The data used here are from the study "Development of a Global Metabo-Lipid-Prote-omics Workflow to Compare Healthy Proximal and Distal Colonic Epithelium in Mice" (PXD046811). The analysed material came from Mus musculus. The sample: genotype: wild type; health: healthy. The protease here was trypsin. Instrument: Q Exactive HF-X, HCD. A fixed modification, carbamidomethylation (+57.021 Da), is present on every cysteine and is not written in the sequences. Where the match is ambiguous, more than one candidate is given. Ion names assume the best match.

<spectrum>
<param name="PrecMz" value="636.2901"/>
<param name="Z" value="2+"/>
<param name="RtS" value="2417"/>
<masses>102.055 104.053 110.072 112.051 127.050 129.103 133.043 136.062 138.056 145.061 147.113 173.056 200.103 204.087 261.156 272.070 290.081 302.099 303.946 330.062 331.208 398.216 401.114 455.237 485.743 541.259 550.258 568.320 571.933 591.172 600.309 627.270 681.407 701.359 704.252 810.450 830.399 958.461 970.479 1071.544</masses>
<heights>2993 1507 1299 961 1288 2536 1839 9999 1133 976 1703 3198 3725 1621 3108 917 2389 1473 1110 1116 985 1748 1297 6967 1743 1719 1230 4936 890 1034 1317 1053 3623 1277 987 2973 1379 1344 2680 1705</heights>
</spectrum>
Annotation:
147.113,y1+
261.156,y2+
398.216,y3+
455.237,y4+
568.320,y5+
681.407,y6+
810.450,y7+
970.479,y8+
485.743,y8++
173.056,b2+
302.099,b3+
591.172,b5+
704.252,b6+
129.103,y1-H2O+
541.259,y9-H2O++
145.061,a2+
272.070,int EC-H2O
290.081,int EC
102.055,immonium E
110.072,immonium H
133.043,immonium C(cam)
Candidates, best first:
#1 GDECELLGHNK: confident, 99%
PTMs: only the fixed ones; Elemental formula: C51H82N16O20S; Calculated mass: 1270.5612 Da; Precursor error: +3.5 ppm; Share of listed intensity explained: 59%; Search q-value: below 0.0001; Taxon: Mus musculus; Observed mass: 1270.566 Da; Residues the ladder does not order: G1-D2